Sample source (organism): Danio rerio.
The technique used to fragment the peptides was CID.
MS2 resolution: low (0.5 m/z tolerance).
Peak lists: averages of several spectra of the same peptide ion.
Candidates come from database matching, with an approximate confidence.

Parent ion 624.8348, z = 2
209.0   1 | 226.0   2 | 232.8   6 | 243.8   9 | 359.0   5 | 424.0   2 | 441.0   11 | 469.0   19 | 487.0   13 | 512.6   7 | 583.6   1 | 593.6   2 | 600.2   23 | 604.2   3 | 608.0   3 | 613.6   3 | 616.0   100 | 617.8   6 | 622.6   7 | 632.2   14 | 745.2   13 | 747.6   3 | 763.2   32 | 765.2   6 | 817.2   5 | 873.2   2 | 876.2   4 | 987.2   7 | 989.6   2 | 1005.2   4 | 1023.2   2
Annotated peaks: 243.8 y2, 359.0 y3, 487.0 y4, 600.2 y5, 763.2 y6, 876.2 y7, 209.0 b2-NH3, 632.2 b5-NH3, 873.2 b7-NH3, 987.2 b8-H2O, 469.0 b4-NH3 or y4-H2O, 745.2 b6-NH3 or y6-H2O, 616.0 precursor-H2O 2+
Proposed sequence: QPFIYIQDPK - 99%
Formula: C60H89N13O16 | Matched intensity: 76% | Backbone bonds with an ion: 6 of 9 | Order not fixed by the main ion series: Q1-F3, P9-K10